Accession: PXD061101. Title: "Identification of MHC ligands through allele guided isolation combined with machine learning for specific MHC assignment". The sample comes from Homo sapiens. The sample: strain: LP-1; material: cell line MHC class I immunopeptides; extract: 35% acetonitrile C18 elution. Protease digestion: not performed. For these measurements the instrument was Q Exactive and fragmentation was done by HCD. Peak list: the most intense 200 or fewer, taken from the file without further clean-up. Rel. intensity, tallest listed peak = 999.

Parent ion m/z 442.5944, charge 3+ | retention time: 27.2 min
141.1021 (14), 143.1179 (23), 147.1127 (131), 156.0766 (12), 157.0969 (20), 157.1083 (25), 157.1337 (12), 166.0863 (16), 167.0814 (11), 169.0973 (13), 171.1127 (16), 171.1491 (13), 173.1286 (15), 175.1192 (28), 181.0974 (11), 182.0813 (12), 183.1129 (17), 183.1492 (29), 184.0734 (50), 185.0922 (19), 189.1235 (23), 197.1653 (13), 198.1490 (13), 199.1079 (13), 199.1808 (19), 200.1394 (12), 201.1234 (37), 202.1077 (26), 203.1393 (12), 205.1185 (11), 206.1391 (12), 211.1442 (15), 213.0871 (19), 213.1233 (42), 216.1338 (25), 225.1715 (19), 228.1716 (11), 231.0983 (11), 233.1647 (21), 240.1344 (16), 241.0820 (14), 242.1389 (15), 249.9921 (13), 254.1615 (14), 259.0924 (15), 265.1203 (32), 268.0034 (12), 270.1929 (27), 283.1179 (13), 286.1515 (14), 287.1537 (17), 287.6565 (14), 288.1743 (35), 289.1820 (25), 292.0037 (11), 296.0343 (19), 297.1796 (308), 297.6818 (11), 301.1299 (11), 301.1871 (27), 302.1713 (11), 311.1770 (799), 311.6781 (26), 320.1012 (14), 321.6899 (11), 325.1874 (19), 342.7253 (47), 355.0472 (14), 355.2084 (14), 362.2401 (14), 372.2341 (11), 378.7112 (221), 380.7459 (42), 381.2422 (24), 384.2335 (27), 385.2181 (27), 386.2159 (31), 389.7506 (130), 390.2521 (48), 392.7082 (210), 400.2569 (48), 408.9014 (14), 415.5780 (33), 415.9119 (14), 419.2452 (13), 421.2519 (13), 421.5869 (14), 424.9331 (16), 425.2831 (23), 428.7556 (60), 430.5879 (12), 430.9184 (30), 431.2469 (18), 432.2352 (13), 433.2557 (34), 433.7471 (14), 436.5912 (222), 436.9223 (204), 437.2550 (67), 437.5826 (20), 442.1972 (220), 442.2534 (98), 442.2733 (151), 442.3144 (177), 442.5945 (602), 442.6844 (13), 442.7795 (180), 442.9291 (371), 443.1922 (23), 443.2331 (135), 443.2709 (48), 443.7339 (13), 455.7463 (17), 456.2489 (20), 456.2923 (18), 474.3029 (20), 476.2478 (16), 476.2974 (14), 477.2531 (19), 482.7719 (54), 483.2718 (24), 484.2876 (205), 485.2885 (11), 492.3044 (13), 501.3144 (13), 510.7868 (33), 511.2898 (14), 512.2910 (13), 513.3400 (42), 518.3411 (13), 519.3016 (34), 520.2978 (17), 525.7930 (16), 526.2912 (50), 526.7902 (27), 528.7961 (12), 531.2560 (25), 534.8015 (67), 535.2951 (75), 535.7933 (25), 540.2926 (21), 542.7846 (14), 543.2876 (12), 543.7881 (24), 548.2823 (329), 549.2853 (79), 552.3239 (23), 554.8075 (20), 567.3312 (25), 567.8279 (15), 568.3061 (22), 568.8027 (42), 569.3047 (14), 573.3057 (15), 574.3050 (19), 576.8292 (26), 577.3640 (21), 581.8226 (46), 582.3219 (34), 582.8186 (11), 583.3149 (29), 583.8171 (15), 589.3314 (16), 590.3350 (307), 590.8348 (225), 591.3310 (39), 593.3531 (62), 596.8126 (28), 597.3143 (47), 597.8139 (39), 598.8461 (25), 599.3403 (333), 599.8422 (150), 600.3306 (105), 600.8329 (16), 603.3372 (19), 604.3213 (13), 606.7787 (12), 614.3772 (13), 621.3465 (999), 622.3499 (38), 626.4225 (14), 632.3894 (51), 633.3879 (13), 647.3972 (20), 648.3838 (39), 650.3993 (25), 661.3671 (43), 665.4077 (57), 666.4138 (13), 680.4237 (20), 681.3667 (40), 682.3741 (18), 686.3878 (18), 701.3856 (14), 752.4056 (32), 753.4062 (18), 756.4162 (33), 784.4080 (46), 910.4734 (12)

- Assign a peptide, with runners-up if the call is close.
  RIYDIFRSKK
Estimated confidence: 0.99

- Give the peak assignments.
  y1 (147.1127); y3 (362.2401); y4 (518.3411); y5 (665.4077); y6²⁺ (389.7506); y8²⁺ (528.7961); b2 (270.1929); b3 (433.2557); b4 (548.2823); b5 (661.3671); b7²⁺ (482.7719); b8²⁺ (526.2912); b9²⁺ (590.3350); y4-NH3 (501.3144); y5-H2O (647.3972); y5-NH3 (648.3838); y6-H2O²⁺ (380.7459); y9-NH3²⁺ (576.8292); b4-NH3 (531.2560); b9-NH3²⁺ (581.8226); precursor-H2O³⁺ (436.5912); precursor³⁺ (442.5945); internal-RSK (372.2341); internal-FRSK (519.3016); y6²⁺ isotope (390.2521); precursor-H2O³⁺ isotope (436.9223); precursor-H2O³⁺ 2nd isotope (437.2550); precursor³⁺ isotope (442.9291); b7²⁺ isotope (483.2718); b8²⁺ isotope (526.7902); b4 isotope (549.2853); b9-NH3²⁺ isotope (582.3219); b9-NH3²⁺ 2nd isotope (582.8186); b9²⁺ isotope (590.8348); b9²⁺ 2nd isotope (591.3310); y5 isotope (666.4138)

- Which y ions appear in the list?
  y1, y3, y4, y5, y6 and y8.

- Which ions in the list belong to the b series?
  b2, b3, b4, b5, b7, b8 and b9.

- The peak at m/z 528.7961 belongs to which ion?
  What appears at m/z 528.7961 is y8²⁺, namely the last 8 residues (YDIFRSKK), charge 2+.

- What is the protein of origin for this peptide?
  AMP deaminase 3 (AMPD3, Q01432), residues 475 to 484.